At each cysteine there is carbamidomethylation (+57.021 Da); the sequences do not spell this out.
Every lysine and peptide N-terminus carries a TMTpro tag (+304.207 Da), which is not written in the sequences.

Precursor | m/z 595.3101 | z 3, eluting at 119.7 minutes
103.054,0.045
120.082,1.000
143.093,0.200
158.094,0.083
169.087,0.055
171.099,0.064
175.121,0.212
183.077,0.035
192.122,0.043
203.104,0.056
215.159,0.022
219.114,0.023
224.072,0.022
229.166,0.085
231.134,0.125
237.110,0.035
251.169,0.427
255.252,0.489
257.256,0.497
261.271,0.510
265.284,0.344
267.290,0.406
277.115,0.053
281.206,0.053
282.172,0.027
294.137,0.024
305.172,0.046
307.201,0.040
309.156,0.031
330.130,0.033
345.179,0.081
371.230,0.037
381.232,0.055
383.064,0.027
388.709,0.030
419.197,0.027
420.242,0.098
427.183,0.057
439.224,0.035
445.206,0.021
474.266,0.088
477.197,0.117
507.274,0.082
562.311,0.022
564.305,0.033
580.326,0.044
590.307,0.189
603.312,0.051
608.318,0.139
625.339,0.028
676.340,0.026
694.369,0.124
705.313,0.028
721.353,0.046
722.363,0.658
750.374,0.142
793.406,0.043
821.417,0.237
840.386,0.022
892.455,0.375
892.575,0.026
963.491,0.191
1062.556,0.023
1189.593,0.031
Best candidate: DSTNVAAAFEEAVR - near certain
Chemical formula: C70[13C]7H123N19[15N]2O27
Explained intensity: 47%
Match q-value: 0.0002
Protein: small monomeric GTPase (Rab9a, G3I185)
Location: 157-170
Protein's organism: Cricetulus griseus
Order not fixed by the main ion series: E11-V13
Annotated peaks:
103.054,0.045 "?"
120.082,1.000 "immonium F"
143.093,0.200 "?"
158.094,0.083 "y1-NH3"
169.087,0.055 "?"
171.099,0.064 "?"
175.121,0.212 "y1"
183.077,0.035 "?"
192.122,0.043 "?"
203.104,0.056 "?"
215.159,0.022 "?"
219.114,0.023 "int. AF"
224.072,0.022 "?"
229.166,0.085 "?"
231.134,0.125 "?"
237.110,0.035 "?"
251.169,0.427 "?"
255.252,0.489 "?"
257.256,0.497 "?"
261.271,0.510 "?"
265.284,0.344 "?"
267.290,0.406 "?"
277.115,0.053 "?"
281.206,0.053 "?"
282.172,0.027 "?"
294.137,0.024 "?"
305.172,0.046 "?"
307.201,0.040 "?"
309.156,0.031 "?"
330.130,0.033 "int. EEA"
345.179,0.081 "?"
371.230,0.037 "?"
381.232,0.055 "?"
383.064,0.027 "?"
388.709,0.030 "?"
419.197,0.027 "?"
420.242,0.098 "b1"
427.183,0.057 "?"
439.224,0.035 "?"
445.206,0.021 "?"
474.266,0.088 "y4"
477.197,0.117 "int. AFEE"
507.274,0.082 "b2"
562.311,0.022 "?"
564.305,0.033 "?"
580.326,0.044 "a3"
590.307,0.189 "b3-H2O"
603.312,0.051 "y5"
608.318,0.139 "b3"
625.339,0.028 "?"
676.340,0.026 "?"
694.369,0.124 "a4"
705.313,0.028 "?"
721.353,0.046 "?"
722.363,0.658 "b4"
750.374,0.142 "y6"
793.406,0.043 "?"
821.417,0.237 "b5"
840.386,0.022 "?"
892.455,0.375 "b6"
892.575,0.026 "?"
963.491,0.191 "b7"
1062.556,0.023 "y10"
1189.593,0.031 "?"

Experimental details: The biological material was derived from Cricetulus griseus. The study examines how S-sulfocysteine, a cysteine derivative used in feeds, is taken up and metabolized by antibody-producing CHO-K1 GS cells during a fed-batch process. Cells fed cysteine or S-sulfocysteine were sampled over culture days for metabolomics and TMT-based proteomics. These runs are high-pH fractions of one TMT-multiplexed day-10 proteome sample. Sample details: run type: fraction series; strain: CHO-K1 GS; material: cells; extract: tryptic peptides, high pH reversed-phase fraction; fraction: fraction 2. Digestion protease: trypsin. The measurements were made on timsTOF Pro.